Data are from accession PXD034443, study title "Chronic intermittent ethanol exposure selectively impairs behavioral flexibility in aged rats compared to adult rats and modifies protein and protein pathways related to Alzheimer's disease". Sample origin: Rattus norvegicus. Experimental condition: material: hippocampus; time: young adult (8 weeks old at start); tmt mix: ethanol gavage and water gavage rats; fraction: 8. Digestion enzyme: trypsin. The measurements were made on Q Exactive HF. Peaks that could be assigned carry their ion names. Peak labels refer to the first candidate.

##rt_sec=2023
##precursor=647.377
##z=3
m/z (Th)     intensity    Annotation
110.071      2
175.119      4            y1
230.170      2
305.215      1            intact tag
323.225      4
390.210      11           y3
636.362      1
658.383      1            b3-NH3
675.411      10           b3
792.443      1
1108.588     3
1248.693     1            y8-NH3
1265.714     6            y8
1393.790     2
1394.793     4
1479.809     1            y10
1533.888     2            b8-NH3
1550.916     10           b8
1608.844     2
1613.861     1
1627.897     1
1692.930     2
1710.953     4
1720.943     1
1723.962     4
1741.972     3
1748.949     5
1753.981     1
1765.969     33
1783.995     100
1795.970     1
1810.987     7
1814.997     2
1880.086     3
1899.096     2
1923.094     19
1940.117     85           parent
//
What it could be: {"(+304.21)-RVDQLK(+304.21)SDQSR": 0.90}
Modifications: a TMTpro tag on the N-terminus and a TMTpro tag on K6
Molecular formula: C69[13C]14H144N22[15N]4O26
Share of listed intensity explained: 39%
Bond coverage: 4 of 10
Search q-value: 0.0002
From protein: Keratin, type II cytoskeletal 1 (KRT1, P04264)
Protein positions: 241-251
Protein's organism: Homo sapiens
Observed mass: 1939.109 Da
Order not fixed by the main ion series: V2-D3, Q4-D8, Q9-S10